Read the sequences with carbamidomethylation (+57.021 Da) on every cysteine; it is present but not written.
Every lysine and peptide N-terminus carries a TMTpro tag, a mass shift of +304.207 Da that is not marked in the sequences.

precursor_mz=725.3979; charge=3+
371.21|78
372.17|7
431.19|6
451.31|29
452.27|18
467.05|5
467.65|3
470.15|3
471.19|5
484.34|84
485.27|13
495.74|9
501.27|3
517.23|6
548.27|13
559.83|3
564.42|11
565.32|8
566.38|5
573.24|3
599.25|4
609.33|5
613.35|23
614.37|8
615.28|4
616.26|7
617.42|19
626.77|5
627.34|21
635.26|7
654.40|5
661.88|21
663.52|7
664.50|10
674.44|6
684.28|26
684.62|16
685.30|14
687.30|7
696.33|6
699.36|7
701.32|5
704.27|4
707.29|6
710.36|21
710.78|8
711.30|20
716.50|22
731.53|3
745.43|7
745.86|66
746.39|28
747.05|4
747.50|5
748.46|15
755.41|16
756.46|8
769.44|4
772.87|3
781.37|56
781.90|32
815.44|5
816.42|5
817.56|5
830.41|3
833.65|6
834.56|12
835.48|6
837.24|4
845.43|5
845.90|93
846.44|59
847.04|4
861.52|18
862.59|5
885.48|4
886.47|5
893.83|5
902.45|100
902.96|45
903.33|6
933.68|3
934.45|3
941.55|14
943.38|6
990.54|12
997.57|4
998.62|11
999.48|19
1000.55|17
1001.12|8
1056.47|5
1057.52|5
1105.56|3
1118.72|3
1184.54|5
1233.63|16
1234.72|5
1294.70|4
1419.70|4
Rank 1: SGVSLLEQDWAAELPVR (confidence 0.99)
Modifications: only the fixed ones; Formula: C91[13C]7H157N23[15N]2O30; Theoretical neutral mass: 2173.1704 Da; Precursor error: +0.7 ppm; Protein match: 3-oxoacyl-[acyl-carrier-protein] synthase 2 (KY5_2468, A0A291Q7I7); Position in protein: 35-51
Peak labels: 371.21 -> y3+ | 372.17 -> y3+ M+1 | 484.34 -> y4+ | 485.27 -> y4+ M+1 | 495.74 -> b7++ | 548.27 -> b3+ | 559.83 -> b8++ | 613.35 -> y5+ | 614.37 -> y5+ M+1 | 617.42 -> b9++ or b4-H2O+ | 635.26 -> b4+ | 684.28 -> y6+ | 710.36 -> b10++ | 745.86 -> b11++ | 748.46 -> b5+ | 755.41 -> y7+ | 756.46 -> y7+ M+1 | 781.37 -> b12++ | 845.90 -> b13++ | 861.52 -> b6+ | 862.59 -> b6+ M+1 | 902.45 -> b14++ | 941.55 -> y8+ | 990.54 -> b7+ | 1056.47 -> y9+ | 1057.52 -> y9+ M+1 | 1118.72 -> b8+ | 1184.54 -> y10+ | 1233.63 -> b9+ | 1234.72 -> b9+ M+1 | 1419.70 -> b10+

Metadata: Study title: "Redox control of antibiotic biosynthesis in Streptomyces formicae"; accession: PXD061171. The sample was sourced from Streptomyces formicae. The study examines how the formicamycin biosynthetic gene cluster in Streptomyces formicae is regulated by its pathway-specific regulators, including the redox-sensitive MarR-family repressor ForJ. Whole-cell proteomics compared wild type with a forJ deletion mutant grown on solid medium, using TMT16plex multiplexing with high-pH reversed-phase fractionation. Sample details: material: whole-cell biomass; medium: SFM agar; time: 5 days growth. Proteolytic enzyme: trypsin. The mass spectrometer used was Orbitrap Eclipse, with CID as the fragmentation method. The fragment scans are low resolution (about ±0.5 m/z).